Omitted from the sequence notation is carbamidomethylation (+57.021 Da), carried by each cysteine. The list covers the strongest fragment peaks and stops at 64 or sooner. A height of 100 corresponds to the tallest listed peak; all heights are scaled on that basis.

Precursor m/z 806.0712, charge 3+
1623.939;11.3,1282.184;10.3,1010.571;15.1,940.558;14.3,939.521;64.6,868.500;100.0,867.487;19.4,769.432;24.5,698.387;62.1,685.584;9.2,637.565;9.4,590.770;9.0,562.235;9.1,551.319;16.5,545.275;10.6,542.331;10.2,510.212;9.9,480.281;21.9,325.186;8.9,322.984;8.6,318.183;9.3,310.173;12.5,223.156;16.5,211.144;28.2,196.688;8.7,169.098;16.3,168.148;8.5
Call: GVPAGYGMGSSAASAAAAAVAFAGLYK, strong
Modifications: none; Elemental formula: C108H166N28O33S; Theoretical neutral mass: 2415.1893 Da; Bonds covered: 10 of 26; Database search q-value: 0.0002; From protein: Homoserine kinase (thrB, A0A060HNB0); Neutral mass: 2415.192 Da; Stretches of unproven order: G1-A4, G5-Y6, G7-A17, G24-L25, Y26-K27
Fragment annotation:
310.173: y2 +YK
480.281: y4 +GL
551.319: y5 +A
698.387: y6 +F
769.432: y7 +A
868.500: y8 +V
939.521: y9 +A
1010.571: y10 +A
325.186: b4
545.275: b6 +GY
169.098: PA internal
318.183: VAF internal

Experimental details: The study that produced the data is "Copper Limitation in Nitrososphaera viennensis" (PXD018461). The analysed material came from Nitrososphaera viennensis EN76. Recorded for this sample: strain: EN76; material: cells; treatment: copper limitation (TETA chelator); time: 13 days; extract: TRIzol protein extract. Digest: trypsin. Acquired on Q Exactive Plus. Where isotope peaks gave a fragment's charge, it was converted to its singly charged m/z.